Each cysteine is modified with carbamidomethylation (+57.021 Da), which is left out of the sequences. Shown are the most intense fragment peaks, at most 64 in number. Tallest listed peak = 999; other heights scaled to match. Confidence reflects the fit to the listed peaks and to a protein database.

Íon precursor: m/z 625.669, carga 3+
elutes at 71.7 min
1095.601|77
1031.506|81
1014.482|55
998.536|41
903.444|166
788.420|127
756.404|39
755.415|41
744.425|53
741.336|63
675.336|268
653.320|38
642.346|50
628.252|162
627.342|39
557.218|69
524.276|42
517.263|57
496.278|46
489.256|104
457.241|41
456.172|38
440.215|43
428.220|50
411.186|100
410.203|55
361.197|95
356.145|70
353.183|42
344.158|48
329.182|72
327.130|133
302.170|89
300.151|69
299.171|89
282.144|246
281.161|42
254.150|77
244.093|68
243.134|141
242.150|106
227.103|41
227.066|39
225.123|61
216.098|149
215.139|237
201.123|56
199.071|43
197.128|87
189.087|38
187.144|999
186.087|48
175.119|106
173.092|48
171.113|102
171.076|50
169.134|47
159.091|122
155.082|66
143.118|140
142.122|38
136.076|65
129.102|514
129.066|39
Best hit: unassigned

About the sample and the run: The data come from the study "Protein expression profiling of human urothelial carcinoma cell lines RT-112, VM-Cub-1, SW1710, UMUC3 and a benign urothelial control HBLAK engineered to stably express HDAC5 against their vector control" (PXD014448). Organism(s): Homo sapiens. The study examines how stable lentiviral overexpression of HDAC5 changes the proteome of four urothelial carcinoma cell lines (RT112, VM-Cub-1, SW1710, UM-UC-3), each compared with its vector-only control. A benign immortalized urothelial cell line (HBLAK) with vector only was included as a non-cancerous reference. Sample conditions: strain: VM-CUB-1; material: cultured cells; genotype: empty vector control; health: urothelial carcinoma; medium: DMEM GlutaMAX with 10% fetal calf serum. Proteins were digested with trypsin. The instrument was Q Exactive, and the fragmentation method was HCD.